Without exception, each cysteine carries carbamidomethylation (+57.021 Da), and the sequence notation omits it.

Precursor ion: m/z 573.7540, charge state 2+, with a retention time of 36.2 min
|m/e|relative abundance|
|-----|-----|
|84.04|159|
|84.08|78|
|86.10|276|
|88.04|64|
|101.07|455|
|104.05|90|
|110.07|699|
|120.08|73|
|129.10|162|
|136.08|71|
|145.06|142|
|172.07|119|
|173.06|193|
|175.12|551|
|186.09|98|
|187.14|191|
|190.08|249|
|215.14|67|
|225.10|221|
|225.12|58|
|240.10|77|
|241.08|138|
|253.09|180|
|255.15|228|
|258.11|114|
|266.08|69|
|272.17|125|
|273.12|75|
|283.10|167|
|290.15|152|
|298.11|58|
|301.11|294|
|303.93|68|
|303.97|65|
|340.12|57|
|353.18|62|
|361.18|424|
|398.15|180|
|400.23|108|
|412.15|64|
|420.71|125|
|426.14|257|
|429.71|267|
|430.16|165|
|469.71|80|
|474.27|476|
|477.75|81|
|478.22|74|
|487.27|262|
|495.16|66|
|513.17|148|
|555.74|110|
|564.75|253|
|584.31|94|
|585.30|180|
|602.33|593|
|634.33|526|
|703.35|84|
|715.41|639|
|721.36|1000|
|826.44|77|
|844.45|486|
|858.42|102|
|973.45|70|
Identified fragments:
88.04	immonium D
104.05	immonium M
110.07	immonium H
120.08	immonium F
145.06	internal SG
175.12	y1
225.10	internal HS
253.09	internal DH
255.15	y2-NH3
272.17	y2
361.18	y7++
398.15	a3
400.23	y4
420.71	y8-H2O++
426.14	b3
429.71	y8++
478.22	y9-H2O++
487.27	y5
495.16	b4-H2O
513.17	b4
564.75	parent-H2O++
634.33	y6
703.35	y7-H2O
721.36	y7
858.42	y8
973.45	y9
Peptide: [Acetyl]-MDHSFSGAPR
Match confidence: 99%
Modified residues: acetylation on the N-terminus
Chemical formula: C48H71N15O16S
Calculated monoisotopic mass: 1145.4924 Da
Precursor mass error: +0.9 ppm
Backbone bonds with an ion: 8 of 9
Source protein: Obscurin (Obscn, A2AAJ9)
Species: Mus musculus
Observed mass: 1145.493 Da
Order taken from the database: G7-A8
Likely also present: DGQELQIADR [z=2] - b2 173.06, y2 290.15, b3 301.11, b4 430.16, y4 474.27, y5 602.33, y6 715.41, y7 844.45

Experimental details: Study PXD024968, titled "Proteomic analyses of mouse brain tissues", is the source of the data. Organism(s): Mus musculus. Digestion enzyme: trypsin. Instrument used: Q Exactive HF. Fragmentation used: HCD.